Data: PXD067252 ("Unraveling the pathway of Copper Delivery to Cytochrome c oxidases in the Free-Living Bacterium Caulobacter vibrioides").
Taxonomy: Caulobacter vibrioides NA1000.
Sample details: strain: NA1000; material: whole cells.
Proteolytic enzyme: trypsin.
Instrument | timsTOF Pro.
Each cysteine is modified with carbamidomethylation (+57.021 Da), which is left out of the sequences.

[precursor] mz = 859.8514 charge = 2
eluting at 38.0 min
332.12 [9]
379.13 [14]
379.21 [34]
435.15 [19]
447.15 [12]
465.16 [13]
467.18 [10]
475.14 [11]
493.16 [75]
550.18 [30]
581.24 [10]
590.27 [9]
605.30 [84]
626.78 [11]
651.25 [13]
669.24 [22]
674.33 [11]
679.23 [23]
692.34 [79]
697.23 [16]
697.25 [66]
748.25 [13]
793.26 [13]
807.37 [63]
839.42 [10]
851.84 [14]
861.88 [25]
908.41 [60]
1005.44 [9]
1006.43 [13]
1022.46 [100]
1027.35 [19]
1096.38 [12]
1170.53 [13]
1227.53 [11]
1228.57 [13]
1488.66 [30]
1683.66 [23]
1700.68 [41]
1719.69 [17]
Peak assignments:
* 379.21 = y3
* 435.15 = internal DFDG
* 465.16 = a4
* 475.14 = b4-H2O
* 493.16 = b4
* 550.18 = b5
* 605.30 = y5
* 674.33 = y6-H2O
* 679.23 = b6-H2O
* 692.34 = y6
* 697.25 = b6
* 807.37 = y7
* 908.41 = y8
* 1005.44 = y9-NH3
* 1022.46 = y9
* 1027.35 = b9
* 1096.38 = b10-H2O
* 1488.66 = y13
ID: N(+0.98)DFDGFNTDSPEFGR
Match confidence: 98%
PTMs: deamidation on N1 | Monoisotopic mass: 1717.6856 Da | Precursor mass error: +1.5 ppm | Backbone bonds with an ion: 9 of 14 | From protein: Vitamin B12 receptor (CCNA_01826, A0A0H3C7I0) | Residues: 258-272 | Organism: Caulobacter vibrioides | Precursor neutral mass: 1717.688 Da